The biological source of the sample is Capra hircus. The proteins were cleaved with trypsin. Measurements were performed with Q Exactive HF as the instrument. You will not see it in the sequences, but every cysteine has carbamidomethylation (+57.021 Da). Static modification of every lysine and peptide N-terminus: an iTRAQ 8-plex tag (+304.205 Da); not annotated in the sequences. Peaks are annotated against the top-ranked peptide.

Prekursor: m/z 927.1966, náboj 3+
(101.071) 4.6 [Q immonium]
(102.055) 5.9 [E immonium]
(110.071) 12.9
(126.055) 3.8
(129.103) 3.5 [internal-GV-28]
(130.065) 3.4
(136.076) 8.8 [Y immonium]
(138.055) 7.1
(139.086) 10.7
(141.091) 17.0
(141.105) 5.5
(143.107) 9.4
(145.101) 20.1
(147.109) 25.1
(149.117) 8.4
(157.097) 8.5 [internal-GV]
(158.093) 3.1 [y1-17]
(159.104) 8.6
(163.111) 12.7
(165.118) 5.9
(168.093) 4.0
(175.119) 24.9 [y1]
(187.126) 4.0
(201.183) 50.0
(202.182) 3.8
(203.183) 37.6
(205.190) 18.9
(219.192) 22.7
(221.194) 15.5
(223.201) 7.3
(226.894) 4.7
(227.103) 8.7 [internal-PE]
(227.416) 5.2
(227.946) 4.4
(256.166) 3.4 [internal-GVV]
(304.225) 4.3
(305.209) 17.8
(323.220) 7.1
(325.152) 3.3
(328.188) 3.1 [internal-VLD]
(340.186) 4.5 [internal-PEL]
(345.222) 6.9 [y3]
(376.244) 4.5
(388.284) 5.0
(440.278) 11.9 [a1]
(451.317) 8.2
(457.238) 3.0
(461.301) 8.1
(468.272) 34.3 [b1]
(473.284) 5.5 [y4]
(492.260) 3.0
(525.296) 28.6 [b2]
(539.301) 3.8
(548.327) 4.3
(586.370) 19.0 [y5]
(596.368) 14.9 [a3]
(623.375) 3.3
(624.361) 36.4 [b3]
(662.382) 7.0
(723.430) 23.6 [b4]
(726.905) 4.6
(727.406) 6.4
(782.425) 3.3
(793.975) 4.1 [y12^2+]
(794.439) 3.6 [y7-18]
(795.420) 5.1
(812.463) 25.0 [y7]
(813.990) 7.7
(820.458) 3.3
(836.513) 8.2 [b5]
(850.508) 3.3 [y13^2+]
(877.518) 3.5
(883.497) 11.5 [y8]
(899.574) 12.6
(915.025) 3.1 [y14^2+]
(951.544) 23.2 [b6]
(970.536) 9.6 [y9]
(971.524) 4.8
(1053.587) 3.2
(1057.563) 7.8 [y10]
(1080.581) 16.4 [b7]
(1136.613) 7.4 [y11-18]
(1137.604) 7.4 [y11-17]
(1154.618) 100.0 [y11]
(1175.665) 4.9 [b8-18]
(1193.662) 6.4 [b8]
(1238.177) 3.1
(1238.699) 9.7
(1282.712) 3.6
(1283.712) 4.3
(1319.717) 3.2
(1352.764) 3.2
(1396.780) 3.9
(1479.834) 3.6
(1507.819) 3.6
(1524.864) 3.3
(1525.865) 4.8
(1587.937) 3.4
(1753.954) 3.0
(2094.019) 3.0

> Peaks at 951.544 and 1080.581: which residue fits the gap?
Difference 129.037, in line with glutamate (E) (residue mass 129.043).

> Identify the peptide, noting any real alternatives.
YGVVLDEIKPSSAPELQAVR
Certainty: almost certain
Runners-up: none found

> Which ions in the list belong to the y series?
y1, y3, y4, y5, y7, y8, y9, y10, y11, y12, y13 and y14.

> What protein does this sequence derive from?
Coatomer subunit epsilon (A0A8C2NSJ4), residues 319 to 338; number of other genes with the same peptide: 4.

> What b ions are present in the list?
b1, b2, b3, b4, b5, b6, b7 and b8.

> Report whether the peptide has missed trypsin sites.
The peptide contains none.